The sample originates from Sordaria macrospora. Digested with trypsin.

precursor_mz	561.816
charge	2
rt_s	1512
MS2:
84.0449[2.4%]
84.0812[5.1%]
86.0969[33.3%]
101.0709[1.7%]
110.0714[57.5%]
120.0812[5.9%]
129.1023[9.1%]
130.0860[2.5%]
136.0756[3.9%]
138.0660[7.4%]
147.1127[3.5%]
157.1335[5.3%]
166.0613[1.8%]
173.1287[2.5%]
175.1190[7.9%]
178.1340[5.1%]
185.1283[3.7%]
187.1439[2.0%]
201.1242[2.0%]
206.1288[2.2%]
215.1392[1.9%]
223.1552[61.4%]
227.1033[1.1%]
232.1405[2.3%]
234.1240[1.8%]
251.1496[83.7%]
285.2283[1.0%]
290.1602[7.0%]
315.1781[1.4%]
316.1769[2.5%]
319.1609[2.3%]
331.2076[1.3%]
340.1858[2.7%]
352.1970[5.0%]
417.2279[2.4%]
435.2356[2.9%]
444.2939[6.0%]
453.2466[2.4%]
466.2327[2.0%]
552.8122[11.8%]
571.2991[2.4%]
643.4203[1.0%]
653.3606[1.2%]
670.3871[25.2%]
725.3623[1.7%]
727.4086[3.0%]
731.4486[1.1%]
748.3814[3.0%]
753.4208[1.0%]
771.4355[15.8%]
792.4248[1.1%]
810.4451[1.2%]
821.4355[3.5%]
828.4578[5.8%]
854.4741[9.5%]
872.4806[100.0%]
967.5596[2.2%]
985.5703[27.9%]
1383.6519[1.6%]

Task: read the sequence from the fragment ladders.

Precursor at m/z 561.816 and 2+, hence neutral mass 1121.617 Da.

Start at 19.018 (water plus a proton) and follow the y series from the C-terminus:
y1 175.1190: +156.1012 = R
y2 232.1405: +57.0215 = G
y3 331.2076: +99.0671 = V
y4 444.2939: +113.0863 = L/I
y6 670.3871: +226.0932 = a gap that fits E + P (order open)
y7 771.4355: +101.0484 = T
y8 872.4806: +101.0451 = T
y9 985.5703: +113.0897 = L/I
Beyond the last y ion, up to the whole peptide (MH+): 137.05 = H

b series, reading in from the N-terminus, initial value a proton (1.007):
b2 251.1496: +250.1423 = a gap that fits H + L/I (order open)
b3 352.1970: +101.0474 = T
b4 453.2466: +101.0496 = T
b ion 792.4248: +339.1782 = unidentified residues
Whole peptide (MH+, less water) minus the last b ion: 312.19 = maybe R + R

Partial sequence: HLTT(226.0932 Da)LVGR. L = Leu or Ile.

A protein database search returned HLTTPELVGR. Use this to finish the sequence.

226.0932: PE, 226.095 by calculation
Its calculated mass is 1121.619 Da, and the precursor gives 1121.617.

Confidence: 99%
Peaks accounted for: imm(E-H2O) (84.0449) | imm(L/I) (86.0969) | imm(H) (110.0714) | y1 (175.1190) | int. LT-CO (187.1439) | int. LT (215.1392) | a2 (223.1552) | int. PE (227.1033) | y2 (232.1405) | b2 (251.1496) | y3 (331.2076) | int. PEL (340.1858) | b3 (352.1970) | b4-H2O (435.2356) | y4 (444.2939) | b4 (453.2466) | prec-H2O^2+ (552.8122) | y6-NH3 (653.3606) | y6 (670.3871) | y7-H2O (753.4208) | y7 (771.4355) | b7 (792.4248) | y8-H2O (854.4741) | y8 (872.4806) | y9-H2O (967.5596) | y9 (985.5703)